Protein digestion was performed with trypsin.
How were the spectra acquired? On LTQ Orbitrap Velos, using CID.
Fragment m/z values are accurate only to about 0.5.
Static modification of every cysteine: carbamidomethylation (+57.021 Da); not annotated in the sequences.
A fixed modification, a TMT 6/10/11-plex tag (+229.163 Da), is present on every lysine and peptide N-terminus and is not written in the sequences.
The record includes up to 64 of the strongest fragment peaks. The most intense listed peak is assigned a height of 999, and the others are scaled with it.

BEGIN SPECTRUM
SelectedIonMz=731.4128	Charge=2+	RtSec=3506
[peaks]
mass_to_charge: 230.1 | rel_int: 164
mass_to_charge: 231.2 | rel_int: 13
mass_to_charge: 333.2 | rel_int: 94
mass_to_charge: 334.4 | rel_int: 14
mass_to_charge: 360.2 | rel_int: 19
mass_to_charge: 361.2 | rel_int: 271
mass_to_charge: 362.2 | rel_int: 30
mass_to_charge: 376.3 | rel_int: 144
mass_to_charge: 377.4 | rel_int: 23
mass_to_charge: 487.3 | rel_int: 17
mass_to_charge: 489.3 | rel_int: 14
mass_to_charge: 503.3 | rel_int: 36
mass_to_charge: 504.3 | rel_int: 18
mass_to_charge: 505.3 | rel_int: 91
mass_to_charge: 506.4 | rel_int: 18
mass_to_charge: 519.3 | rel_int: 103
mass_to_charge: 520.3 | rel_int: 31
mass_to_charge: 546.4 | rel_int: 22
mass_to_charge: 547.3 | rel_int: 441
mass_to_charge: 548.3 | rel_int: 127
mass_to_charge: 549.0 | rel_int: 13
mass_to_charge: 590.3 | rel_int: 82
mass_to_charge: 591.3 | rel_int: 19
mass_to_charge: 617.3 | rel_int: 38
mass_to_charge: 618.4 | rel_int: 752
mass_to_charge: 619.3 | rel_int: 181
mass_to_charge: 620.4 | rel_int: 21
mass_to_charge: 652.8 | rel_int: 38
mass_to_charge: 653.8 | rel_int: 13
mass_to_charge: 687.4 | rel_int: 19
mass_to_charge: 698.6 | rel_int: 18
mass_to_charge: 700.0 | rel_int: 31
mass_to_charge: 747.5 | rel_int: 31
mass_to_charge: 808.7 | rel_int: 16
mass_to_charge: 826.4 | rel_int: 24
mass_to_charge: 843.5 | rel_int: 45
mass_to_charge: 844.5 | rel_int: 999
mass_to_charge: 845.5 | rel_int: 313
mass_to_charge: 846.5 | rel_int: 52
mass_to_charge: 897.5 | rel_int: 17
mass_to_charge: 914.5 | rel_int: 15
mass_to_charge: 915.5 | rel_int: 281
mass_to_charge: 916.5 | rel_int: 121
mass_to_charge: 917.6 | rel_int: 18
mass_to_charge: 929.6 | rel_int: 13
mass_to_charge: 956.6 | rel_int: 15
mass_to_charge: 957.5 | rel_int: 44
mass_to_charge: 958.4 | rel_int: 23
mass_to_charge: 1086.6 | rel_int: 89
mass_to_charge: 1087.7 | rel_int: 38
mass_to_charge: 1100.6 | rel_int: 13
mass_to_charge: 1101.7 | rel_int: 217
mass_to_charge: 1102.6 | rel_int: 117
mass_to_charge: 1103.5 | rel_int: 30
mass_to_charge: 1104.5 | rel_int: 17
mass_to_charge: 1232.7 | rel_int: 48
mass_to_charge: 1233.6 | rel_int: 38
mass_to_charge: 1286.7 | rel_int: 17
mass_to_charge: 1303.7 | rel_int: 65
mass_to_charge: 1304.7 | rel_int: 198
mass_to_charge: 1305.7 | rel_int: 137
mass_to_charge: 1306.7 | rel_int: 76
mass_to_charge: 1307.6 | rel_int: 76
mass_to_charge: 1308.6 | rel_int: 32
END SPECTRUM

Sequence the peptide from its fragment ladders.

Precursor m/z 731.4128, charge 2+, neutral mass 1460.811 Da.

y ladder as read from the C-terminus, with water plus a proton (19.018) as the base:
y1 376.3: +357.3 = K(+229.16)
y2 505.3: +129.0 = E
y4 747.5: +242.2 = a mass that would fit E + L/I, or N + Q
y5 844.5: +97.0 = P
y6 915.5: +71.0 = A
y7 1101.7: +186.2 = W
From the last y ion up to MH+: 360.1 = M with the terminal +229.16

Reading the b ions from the N-terminus, with a proton (1.007) as the start:
b1 361.2: +360.2 = M with the terminal +229.16
b2 547.3: +186.1 = W
b? 957.5: +410.2 = an open gap
b? 1086.6: +129.1 = E
Interval from the last b ion to the full peptide (MH+ less H2O): 357.2 = K(+229.16)

Sequence with mass gaps: MWAP(242.2 Da)EK.

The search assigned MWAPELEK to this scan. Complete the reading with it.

Gap 242.2 -> EL (242.127)
Calculated mass 1460.810 Da; observed 1460.811 Da.

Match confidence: very high
Identified fragments: 376.3 y(1), 505.3 y(2), 747.5 y(4), 844.5 y(5), 915.5 y(6), 1101.7 y(7), 361.2 b(1), 547.3 b(2), 957.5 b(6), 1086.6 b(7), 333.2 a(1), 519.3 a(2), 590.3 a(3), 618.4 y(3) or b(3), 362.2 b(1)+i, 377.4 y(1)+i, 506.4 y(2)+i, 548.3 b(2)+i, 845.5 y(5)+i, 916.5 y(6)+i, 958.4 b(6)+i, 1087.7 b(7)+i, 1102.6 y(7)+i